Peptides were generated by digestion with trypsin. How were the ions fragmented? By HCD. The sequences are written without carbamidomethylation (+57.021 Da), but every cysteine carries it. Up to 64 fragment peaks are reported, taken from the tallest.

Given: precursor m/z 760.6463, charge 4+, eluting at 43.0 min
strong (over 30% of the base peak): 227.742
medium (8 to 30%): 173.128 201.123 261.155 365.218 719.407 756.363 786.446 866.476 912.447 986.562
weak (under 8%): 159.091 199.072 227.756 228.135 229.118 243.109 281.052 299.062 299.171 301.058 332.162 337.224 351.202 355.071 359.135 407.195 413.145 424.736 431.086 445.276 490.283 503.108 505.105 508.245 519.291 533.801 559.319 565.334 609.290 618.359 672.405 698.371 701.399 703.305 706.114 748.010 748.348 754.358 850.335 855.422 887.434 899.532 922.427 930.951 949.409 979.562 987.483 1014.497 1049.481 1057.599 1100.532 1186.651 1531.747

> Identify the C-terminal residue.
K, lysine.

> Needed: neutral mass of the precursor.
With 1.00728 as the proton mass, (m/z − 1.00728) × 4 = 3038.556 Da.

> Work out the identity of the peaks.
mz,ion
261.155,y2 +NK
445.276,y4 +AI
559.319,y5 +N
672.405,y6 +L
786.446,y7 +N
899.532,y8 +I
986.562,y9 +S
1057.599,y10 +A
1186.651,y11 +E
1531.747,y14 +SEE
887.434,y17++ +GGQ
930.951,y18++ +S
987.483,y19++ +L
201.123,b2 +TV
565.334,b6
719.407,b8 +PG
701.399,b8-H2O
173.128,a2
243.109,int. GGQ
299.171,int. LNA
365.218,int. VPPA
519.291,int. PPAVPG

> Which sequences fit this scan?
TVPPAVPGVTFLSGGQSEEEASINLNAINK
Conf.: 99%

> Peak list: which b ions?
b2, b6 and b8.

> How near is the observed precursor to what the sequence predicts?
0.0 ppm, based on a calculated m/z of 760.6463.